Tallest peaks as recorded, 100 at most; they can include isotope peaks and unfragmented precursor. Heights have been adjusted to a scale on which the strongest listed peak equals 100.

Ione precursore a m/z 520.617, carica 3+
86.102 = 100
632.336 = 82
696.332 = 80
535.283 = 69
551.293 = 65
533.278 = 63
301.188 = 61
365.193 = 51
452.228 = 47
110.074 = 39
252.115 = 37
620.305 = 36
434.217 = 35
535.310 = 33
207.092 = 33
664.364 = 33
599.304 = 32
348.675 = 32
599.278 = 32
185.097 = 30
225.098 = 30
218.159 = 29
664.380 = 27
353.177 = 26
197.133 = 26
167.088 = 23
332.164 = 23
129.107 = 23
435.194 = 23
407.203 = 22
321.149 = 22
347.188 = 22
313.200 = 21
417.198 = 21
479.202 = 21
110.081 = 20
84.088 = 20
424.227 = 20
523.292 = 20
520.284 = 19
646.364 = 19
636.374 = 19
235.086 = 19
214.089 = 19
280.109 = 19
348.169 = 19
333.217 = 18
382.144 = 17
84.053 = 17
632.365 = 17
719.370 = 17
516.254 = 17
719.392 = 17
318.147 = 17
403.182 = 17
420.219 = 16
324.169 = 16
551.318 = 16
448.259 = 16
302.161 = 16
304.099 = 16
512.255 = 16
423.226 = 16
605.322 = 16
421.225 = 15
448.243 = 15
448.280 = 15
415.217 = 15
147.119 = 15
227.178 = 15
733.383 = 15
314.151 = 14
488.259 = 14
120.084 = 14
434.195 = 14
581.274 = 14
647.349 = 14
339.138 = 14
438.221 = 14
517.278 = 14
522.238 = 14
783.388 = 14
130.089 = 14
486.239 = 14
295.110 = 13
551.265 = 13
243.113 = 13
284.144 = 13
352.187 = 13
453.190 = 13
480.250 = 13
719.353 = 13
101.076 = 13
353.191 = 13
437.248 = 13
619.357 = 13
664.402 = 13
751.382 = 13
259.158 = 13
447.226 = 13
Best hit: INHSVLLSPSFM[Oxidation]AK
Match confidence: very high
Elemental formula: C70H114N18O20S
Monoisotopic mass: 1558.8177 Da
Intensity explained: 45%
Backbone bonds with an ion: 8 of 13
Precursor neutral mass: 1558.829 Da
Residues the ladder does not order: I1-H3, F11-K14
Annotation: 110.074 immonium H, 120.084 immonium F, 130.089 y1-17, 301.188 y3-64, 314.151 internal PSF-18, 324.169 b6-17^2, 332.164 internal PSF, 339.138 internal NHS, 347.188 b3-18, 348.169 b3-17, 348.675 y6^2, 365.193 b3, 382.144 internal SFM[Oxidation], 424.227 b8-17^2, 434.217 b4-18, 435.194 b4-17, 437.248 internal HSVL, 448.259 y4-64, 452.228 b4, 479.202 internal PSFM[Oxidation], 512.255 y4, 523.292 a5, 533.278 b5-18, 535.283 y5-64, 551.293 b5, 581.274 y5-18, 599.278 y5, 632.336 y6-64, 636.374 a6, 646.364 b6-18, 647.349 b6-17, 664.380 b6, 696.332 y6, 719.370 y7-64, 783.388 y7

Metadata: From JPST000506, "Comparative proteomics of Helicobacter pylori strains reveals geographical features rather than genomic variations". Proteins were subjected to digestion with trypsin.